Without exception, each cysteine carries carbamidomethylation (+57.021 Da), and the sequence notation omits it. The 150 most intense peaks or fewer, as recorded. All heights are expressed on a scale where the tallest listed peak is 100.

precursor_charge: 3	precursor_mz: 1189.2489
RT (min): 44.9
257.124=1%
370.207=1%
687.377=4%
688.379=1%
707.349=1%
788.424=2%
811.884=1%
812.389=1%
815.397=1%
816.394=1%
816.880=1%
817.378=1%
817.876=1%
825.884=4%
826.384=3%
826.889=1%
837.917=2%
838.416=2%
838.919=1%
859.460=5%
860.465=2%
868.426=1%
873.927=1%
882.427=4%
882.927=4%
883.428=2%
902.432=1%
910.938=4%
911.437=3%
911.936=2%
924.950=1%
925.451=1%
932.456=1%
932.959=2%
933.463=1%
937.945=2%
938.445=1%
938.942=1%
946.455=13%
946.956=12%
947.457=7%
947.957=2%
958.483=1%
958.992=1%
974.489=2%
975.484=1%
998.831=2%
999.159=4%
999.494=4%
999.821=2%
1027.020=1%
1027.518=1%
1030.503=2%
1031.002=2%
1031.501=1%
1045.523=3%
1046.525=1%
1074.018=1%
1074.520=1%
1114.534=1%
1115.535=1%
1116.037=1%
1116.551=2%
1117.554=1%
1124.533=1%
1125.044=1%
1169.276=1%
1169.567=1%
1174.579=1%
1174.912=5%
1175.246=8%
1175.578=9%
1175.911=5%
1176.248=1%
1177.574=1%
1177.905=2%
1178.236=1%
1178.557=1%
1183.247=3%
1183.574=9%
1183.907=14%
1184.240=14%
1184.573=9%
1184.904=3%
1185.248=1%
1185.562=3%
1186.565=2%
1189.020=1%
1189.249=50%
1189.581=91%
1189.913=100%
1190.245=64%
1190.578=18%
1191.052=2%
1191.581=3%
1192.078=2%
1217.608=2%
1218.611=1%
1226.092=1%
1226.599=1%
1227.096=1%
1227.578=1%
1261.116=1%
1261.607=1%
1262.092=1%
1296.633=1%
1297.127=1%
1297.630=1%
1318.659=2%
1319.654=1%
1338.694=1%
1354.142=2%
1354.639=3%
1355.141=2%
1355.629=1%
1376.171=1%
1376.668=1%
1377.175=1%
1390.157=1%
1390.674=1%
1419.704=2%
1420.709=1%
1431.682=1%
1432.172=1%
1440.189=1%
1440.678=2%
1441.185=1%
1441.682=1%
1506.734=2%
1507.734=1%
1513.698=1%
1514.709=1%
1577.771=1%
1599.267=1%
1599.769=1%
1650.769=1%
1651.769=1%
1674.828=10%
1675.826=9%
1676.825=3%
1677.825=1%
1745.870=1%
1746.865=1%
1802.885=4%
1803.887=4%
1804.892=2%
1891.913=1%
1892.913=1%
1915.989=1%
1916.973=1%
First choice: (carb)-NVLSDSRPAMAPGSSHLGAPASTTTAADATPSGSLAR, 0.99
Mods: carbamylation on the N-terminus
Mass error: +0.6 ppm
Bonds covered: 20 of 36
Protein: Coronin-1B (CORO1B, Q9BR76)
Location: 410-446
Taxon: Homo sapiens
Residues whose order the peaks leave open: N1-V2, S4-R7, P8-M10, A11-S15, P31-R37
Annotation:
ion	m/z
b2	257.124
b3	370.207
y7	687.377
y7 isotope	688.379
y8	788.424
b7	815.397
b7 isotope	816.394
b16-H2O 2+	816.880
b16-NH3 2+	817.378
b16-NH3 2+ isotope	817.876
b16 2+	825.884
b16 2+ isotope	826.384
b16 2+ 2nd isotope	826.889
y18 2+	837.917
y18 2+ isotope	838.416
y18 2+ 2nd isotope	838.919
y9	859.460
y9 isotope	860.465
b17 2+	882.427
b17 2+ isotope	882.927
b17 2+ 2nd isotope	883.428
b18-NH3 2+	902.432
b18 2+	910.938
b18 2+ isotope	911.437
b18 2+ 2nd isotope	911.936
b19-NH3 2+	937.945
b19-NH3 2+ isotope	938.445
b19-NH3 2+ 2nd isotope	938.942
b19 2+	946.455
b19 2+ isotope	946.956
b19 2+ 2nd isotope	947.457
b19 2+ 3rd isotope	947.957
y21 2+	958.483
y21 2+ isotope	958.992
y10	974.489
y10 isotope	975.484
y22 2+	1027.020
y22 2+ isotope	1027.518
b21 2+	1030.503
b21 2+ isotope	1031.002
b21 2+ 2nd isotope	1031.501
y11	1045.523
y11 isotope	1046.525
b22 2+	1074.018
b22 2+ isotope	1074.520
b10	1114.534
b10 isotope	1115.535
y12	1116.551
y12 isotope	1117.554
b23 2+	1124.533
b23 2+ isotope	1125.044
parent-H2O 3+	1183.247
parent-NH3 3+	1183.574
parent-NH3 3+ isotope	1183.907
parent-NH3 3+ 2nd isotope	1184.240
parent-NH3 3+ 3rd isotope	1184.573
parent 3+	1189.249
parent 3+ isotope	1189.581
parent 3+ 2nd isotope	1189.913
parent 3+ 3rd isotope	1190.245
y13	1217.608
y13 isotope	1218.611
b26 2+	1261.116
b26 2+ isotope	1261.607
b27 2+	1296.633
b27 2+ isotope	1297.127
b27 2+ 2nd isotope	1297.630
y14	1318.659
y14 isotope	1319.654
b28 2+	1354.142
b28 2+ isotope	1354.639
b28 2+ 2nd isotope	1355.141
y30 2+	1376.171
y30 2+ isotope	1376.668
y30 2+ 2nd isotope	1377.175
y15	1419.704
y15 isotope	1420.709
b30-NH3 2+	1431.682
b30-NH3 2+ isotope	1432.172
b30 2+	1440.189
y16	1506.734
y16 isotope	1507.734
b15	1513.698
b15 isotope	1514.709
y17	1577.771
b16	1650.769
b16 isotope	1651.769
y18	1674.828
y18 isotope	1675.826
y18 2nd isotope	1676.825
y18 3rd isotope	1677.825
y19	1745.870
y19 isotope	1746.865
y20	1802.885
y20 isotope	1803.887
y20 2nd isotope	1804.892
b19	1891.913
b19 isotope	1892.913
y21	1915.989

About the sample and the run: The sample is from Homo sapiens. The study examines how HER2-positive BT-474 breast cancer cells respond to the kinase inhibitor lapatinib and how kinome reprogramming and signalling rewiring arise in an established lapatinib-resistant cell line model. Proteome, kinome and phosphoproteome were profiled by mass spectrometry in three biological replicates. The protease here was trypsin. Fragmented using HCD.